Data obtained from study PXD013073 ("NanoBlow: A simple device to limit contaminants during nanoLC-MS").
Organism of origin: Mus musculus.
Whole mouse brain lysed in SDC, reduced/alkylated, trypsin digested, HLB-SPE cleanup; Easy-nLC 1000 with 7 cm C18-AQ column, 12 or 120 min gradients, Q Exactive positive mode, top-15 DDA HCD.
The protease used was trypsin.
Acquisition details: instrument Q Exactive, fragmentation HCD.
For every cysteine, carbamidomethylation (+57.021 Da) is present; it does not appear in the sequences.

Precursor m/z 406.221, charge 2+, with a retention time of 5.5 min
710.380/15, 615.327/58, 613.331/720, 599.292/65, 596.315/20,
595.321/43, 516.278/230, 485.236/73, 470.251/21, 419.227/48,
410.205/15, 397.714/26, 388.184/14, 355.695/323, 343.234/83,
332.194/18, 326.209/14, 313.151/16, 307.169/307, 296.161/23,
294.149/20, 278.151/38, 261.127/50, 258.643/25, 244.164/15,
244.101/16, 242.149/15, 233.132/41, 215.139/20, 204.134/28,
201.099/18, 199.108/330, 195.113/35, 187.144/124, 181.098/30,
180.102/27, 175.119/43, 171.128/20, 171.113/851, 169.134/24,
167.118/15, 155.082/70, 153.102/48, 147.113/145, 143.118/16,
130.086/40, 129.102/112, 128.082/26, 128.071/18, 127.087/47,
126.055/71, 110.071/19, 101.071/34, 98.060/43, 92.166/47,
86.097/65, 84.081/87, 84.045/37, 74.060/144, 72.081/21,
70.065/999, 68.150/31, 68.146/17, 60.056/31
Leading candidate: TPPPSQGK
Confidence in the match: confident
Monoisotopic mass: 810.4236 Da; Explained intensity: 77%; Cleavages seen: 7 of 7; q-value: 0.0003; Neutral mass: 810.427 Da; Residues whose order the peaks leave open: none
Ions assigned: 70.065 (imm P); 74.060 (a1+); 84.045 (imm Q-NH3); 84.081 (imm K-NH3); 101.071 (imm Q); 129.102 (y1-H2O+); 130.086 (y1-NH3+); 147.113 (y1+); 167.118 (int(PP-CO)); 171.113 (a2+); 181.098 (b2-H2O+); 195.113 (int(PP)); 199.108 (b2+); 204.134 (y2+); 258.643 (y5++); 278.151 (b3-H2O+); 296.161 (b3+); 307.169 (y6++); 313.151 (int(PSQ)); 332.194 (y3+); 355.695 (y7++); 410.205 (int(PPSQ)); 419.227 (y4+); 516.278 (y5+); 595.321 (y6-H2O+); 613.331 (y6+); 710.380 (y7+)